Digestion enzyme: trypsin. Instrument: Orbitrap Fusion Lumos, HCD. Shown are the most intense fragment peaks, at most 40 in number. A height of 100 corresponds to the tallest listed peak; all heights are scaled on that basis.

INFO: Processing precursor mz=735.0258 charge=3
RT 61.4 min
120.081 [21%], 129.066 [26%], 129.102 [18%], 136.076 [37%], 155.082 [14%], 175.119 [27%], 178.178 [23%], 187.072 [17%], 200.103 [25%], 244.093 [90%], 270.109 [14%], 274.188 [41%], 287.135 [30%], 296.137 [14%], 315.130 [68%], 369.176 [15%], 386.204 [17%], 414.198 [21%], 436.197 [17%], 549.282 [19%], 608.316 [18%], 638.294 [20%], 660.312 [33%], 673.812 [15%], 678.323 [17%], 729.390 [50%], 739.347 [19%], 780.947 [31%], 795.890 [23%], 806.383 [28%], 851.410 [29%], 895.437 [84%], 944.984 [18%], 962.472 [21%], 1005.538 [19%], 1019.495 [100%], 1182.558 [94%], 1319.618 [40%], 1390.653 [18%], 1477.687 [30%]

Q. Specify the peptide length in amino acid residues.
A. 21 amino acid residues.

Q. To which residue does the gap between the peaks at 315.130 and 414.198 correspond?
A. The step is 99.068; valine (V) has residue mass 99.068 and matches it.

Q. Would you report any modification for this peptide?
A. Yes, it has carbamidomethylation on C19.

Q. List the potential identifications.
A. GADAVAQISAHYGGVQEIC(cam)TR [99%]

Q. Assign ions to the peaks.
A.
- y9, 1019.50
- y10, 1182.56
- b3, 244.09
- y16++, 895.44
- b4, 315.13
- y11, 1319.62
- imm. Y, 136.08
- y11++, 660.31
- y13, 1477.69
- a4, 287.14
- y15-NH3++, 851.41
- y6, 806.38
- y1, 175.12
- b2, 129.07
- int. AQ, 200.10
- y14++, 795.89
- b5, 414.20
- y8, 962.47
- y4, 549.28
- y13++, 739.35
- y12, 1390.65
- y3, 436.20
- a5, 386.20
- y5, 678.32
- int. AD, 187.07
- int. SAH, 296.14

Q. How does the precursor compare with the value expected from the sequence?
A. The m/z should be 735.0235 in theory, so the error is +3.1 ppm.

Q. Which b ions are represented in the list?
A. b2, b3, b4 and b5.

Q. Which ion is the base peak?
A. The ion observed at m/z 1019.495 is y9. It represents the last 9 residues (GGVQEICTR), charge 1+.

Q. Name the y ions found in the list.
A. y1, y3, y4, y5, y6, y8, y9, y10, y11, y12, y13, y14 and y16.